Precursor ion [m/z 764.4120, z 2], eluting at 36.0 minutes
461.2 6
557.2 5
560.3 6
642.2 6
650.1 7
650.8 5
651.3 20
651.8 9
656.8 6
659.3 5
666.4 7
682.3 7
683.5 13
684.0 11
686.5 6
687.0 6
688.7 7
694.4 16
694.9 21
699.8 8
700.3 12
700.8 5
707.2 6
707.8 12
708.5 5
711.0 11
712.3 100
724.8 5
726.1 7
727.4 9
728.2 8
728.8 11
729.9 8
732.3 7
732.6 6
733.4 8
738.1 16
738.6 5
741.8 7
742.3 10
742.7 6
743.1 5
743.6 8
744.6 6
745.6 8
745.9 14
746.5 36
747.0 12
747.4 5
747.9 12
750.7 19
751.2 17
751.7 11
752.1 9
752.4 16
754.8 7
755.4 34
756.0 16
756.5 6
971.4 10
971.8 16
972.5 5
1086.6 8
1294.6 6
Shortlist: {"LLSQDPFHEVKSK": "99%"}
Modified residues: none; Calculated mass: 1526.8093 Da; Precursor mass error: +0.1 ppm; Matched intensity: 16%; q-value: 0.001; Order taken from the database: S3-Q4, P6-F7, H8-E9, V10-K11, S12-K13
Peak identities: 461.2 (y4), 557.2 (b5), 651.3 (y11(2+)), 707.8 (y12(2+)), 727.4 (y6), 755.4 (precursor-H2O(2+)), 971.8 (y8), 1086.6 (y9), 1294.6 (b11)

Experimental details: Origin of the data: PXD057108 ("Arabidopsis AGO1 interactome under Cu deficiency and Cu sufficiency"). Sample source (organism): Arabidopsis thaliana. Experimental condition: strain: Col-0; material: seedlings; time: 12 days growth; extract: Strep-Tactin affinity purification of TST-AGO1 complexes. Enzyme used for proteolysis: trypsin. Instrument = Orbitrap Fusion; fragmentation = CID. Fragment masses are of low resolution, good to about 0.5 m/z.